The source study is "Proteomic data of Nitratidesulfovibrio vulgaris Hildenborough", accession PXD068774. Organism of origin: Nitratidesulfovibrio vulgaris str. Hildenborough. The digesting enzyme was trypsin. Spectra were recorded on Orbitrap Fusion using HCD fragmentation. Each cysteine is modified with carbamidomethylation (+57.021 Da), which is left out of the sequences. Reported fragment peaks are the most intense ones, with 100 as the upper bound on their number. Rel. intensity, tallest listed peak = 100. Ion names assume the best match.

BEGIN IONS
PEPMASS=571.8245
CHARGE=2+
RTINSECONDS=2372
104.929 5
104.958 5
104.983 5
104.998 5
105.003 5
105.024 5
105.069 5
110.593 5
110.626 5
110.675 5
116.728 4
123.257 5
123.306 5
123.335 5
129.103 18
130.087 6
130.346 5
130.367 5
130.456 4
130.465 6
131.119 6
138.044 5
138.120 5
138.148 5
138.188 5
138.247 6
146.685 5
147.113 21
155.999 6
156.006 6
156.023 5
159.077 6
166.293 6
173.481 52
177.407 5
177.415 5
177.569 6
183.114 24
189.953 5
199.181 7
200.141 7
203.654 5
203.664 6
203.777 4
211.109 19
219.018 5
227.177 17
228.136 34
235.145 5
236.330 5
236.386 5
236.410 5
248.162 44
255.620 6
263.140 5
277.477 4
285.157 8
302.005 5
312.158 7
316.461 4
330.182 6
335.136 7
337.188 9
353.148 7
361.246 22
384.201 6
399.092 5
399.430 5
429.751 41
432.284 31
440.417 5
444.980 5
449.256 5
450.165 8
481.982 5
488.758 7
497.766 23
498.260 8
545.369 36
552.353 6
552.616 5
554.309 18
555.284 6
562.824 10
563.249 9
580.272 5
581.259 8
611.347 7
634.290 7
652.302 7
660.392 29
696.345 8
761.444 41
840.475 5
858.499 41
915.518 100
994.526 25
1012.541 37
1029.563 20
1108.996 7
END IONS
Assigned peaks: 915.518: y9, 248.162: y2, 761.444: y7, 858.499: y8, 429.751: y8++, 1012.541: y10-NH3, 545.369: y5, 228.136: b2, 432.284: y4, 660.392: y6, 361.246: y3, 147.113: y1, 1029.563: y10, 211.109: b2-NH3, 129.103: y1-H2O, 562.824: precursor-H2O++, 285.157: b3, 498.260: int(PTDIA), 581.259: b6-NH3, 200.141: a2, 611.347: int(PTDIAL), 130.087: y1-NH3, 449.256: y9-H2O++, 580.272: b6-H2O
Likeliest peptide: LNGPTDIALTK
Conf.: 99%
Mods: none
Calculated monoisotopic mass: 1141.6343 Da
Precursor mass error: +0.1 ppm
Intensity explained: 52%
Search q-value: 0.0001
From protein: Adenylosuccinate synthetase (purA, Q725K9)
Residues: 323-333
Order not fixed by the main ion series: none